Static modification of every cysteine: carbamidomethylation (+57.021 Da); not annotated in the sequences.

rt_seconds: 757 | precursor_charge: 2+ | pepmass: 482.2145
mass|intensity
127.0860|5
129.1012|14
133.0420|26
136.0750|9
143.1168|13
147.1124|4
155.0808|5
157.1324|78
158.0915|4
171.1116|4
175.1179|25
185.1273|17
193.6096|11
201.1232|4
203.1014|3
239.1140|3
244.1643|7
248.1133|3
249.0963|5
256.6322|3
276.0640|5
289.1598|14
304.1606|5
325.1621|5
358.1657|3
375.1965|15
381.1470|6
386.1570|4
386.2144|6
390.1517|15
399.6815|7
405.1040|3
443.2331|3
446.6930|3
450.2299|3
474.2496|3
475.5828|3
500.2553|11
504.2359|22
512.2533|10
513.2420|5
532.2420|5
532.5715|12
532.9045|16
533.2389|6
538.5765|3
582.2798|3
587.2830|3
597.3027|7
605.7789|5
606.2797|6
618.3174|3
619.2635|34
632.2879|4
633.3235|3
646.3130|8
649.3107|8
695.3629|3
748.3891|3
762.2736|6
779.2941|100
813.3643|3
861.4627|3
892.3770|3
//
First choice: ALCDEAER
Confidence: 99%
Next best: n/a
Modifications: only the fixed ones
Monoisotopic mass: 962.4127 Da
Precursor error: +1.8 ppm
Intensity explained: 58%
Cleavages seen: 7 of 7
Precursor neutral mass: 962.414 Da
What each peak is:
779.2941,y6
157.1324,a2
619.2635,y5
133.0420,immonium C(cam)
175.1179,y1
504.2359,y4
185.1273,b2
375.1965,y3
390.1517,y6++
381.1470,y6-H2O++
762.2736,y6-NH3
276.0640,int(CD)
304.1606,y2
158.0915,y1-NH3
892.3770,y7
446.6930,y7++
358.1657,y3-NH3
405.1040,int(CDE)

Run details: The peptides come from proteins digested with trypsin. Mass spectrometer: Orbitrap Exploris 480. Fragmentation method: HCD.